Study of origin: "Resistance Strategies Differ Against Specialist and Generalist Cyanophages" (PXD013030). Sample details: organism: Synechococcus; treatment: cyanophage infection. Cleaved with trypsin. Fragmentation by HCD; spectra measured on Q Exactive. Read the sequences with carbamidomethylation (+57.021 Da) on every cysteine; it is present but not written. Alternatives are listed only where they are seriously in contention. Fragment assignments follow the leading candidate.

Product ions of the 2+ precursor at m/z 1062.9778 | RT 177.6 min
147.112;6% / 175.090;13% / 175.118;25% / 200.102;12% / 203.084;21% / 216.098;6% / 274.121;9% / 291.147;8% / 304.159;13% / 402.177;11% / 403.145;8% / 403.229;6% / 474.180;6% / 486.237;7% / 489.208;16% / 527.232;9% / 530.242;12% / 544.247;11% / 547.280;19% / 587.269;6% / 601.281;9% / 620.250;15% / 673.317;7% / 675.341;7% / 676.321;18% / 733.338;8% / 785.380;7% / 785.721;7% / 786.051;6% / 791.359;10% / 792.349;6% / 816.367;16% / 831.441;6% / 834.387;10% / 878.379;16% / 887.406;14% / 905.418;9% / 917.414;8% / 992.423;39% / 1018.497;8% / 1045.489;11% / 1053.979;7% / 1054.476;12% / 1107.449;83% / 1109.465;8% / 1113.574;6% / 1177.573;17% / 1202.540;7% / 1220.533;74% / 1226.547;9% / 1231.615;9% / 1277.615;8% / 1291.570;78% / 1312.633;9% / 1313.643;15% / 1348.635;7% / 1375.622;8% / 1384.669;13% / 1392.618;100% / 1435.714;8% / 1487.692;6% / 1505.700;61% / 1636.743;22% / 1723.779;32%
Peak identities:
ion	m/z
y1+	175.118
y2+	304.159
y3+	403.229
y5+	547.280
y6+	676.321
y8+	878.379
y9+	992.423
y10+	1107.449
y11+	1220.533
y12+	1291.570
y13+	1392.618
y14+	1505.700
y15+	1636.743
y16+	1723.779
b2+	203.084
b3+	274.121
b4+	402.177
b5+	489.208
b6+	620.250
b7+	733.338
b8+	834.387
b9+	905.418
b10+	1018.497
y14-H2O+	1487.692
y17-H2O++	917.414
b8-H2O+	816.367
b9-H2O+	887.406
a2+	175.090
precursor-H2O++	1053.979
int. AQ	200.102
int. QS	216.098
precursor-H2O++ iso1	1054.476
Rank 1: AMAQSMLTALDNSDEGSVER
Conf.: 0.99
Close rivals: -
Mods: none | Molecular formula: C84H141N25O35S2 | Share of listed intensity explained: 74% | Bond coverage: 16 of 19 | Residues the ladder does not order: A1-M2, S13-D14, G16-S17